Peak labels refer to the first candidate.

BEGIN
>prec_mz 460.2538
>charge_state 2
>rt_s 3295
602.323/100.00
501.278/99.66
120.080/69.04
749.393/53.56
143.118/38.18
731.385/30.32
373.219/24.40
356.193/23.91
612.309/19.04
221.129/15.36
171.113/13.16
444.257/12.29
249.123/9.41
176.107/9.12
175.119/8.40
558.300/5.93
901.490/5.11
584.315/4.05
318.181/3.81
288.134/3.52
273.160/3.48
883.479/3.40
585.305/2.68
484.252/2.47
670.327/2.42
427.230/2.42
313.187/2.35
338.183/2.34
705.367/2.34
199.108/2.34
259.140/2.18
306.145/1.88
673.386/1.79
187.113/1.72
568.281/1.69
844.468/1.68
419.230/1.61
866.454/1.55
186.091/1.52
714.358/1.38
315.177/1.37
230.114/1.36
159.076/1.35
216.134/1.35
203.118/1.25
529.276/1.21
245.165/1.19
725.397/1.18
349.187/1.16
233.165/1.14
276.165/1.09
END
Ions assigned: 175.119 y1 +R, 276.165 y2 +T, 373.219 y3 +P, 444.257 y4 +A, 501.278 y5 +G, 602.323 y6 +T, 749.393 y7 +F, 171.113 b2 +GL, 318.181 b3 +F, 419.230 b4 +T, 259.140 y2-NH3, 356.193 y3-NH3, 427.230 y4-NH3, 484.252 y5-NH3, 584.315 y6-H2O, 731.385 y7-H2O, 844.468 y8-H2O, 529.276 b6-H2O, 143.118 a2, 159.076 internal-TG, 199.108 internal-PT, 221.129 internal-FT-CO, 230.114 internal-TGA, 249.123 internal-FT, 288.134 internal-FTG-H2O, 306.145 internal-FTG, 120.080 immonium F
Suggested sequence: GLFTGAPTR (prob. 0.99)
Modifications: none
Formula: C41H66N12O12
Mass error: +0.8 ppm
Explained intensity: 87%
Bond coverage: 7 of 8
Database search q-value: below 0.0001
Order taken from the database: G1-L2

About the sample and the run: The sample: organism: Cuerna striata; material: spermatostyles (pooled from several males); extract: SDS-PAGE gel slice, in-gel tryptic digest; fraction: gel slice 3. Peptides were produced with trypsin as the protease. Note that the instrument was Orbitrap Fusion Lumos.